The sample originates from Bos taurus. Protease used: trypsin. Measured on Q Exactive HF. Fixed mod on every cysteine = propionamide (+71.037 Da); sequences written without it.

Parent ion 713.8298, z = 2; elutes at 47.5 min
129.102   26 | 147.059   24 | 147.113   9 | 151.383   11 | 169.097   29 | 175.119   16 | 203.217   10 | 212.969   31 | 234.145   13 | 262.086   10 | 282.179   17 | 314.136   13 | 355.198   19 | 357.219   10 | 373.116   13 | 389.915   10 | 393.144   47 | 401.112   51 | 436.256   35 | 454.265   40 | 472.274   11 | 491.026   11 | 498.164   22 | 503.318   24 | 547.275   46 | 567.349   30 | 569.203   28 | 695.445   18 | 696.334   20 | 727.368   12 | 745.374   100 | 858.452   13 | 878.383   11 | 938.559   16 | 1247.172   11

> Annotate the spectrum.
147.113 → y1
234.145 → y2
547.275 → y5
745.374 → y7
858.452 → y8
401.112 → b3
498.164 → b4
569.203 → b5
129.102 → y1-H2O
727.368 → y7-H2O
373.116 → a3
282.179 → int(PAL)
314.136 → int(PSE)

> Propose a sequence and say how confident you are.
#1 (-17.03)-QDCPALPTPSESK: high, 99%

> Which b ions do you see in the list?
b3, b4 and b5.

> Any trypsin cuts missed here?
None present.

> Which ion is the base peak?
m/z 745.374, ion y7, the last 7 residues (PTPSESK), charge 1+.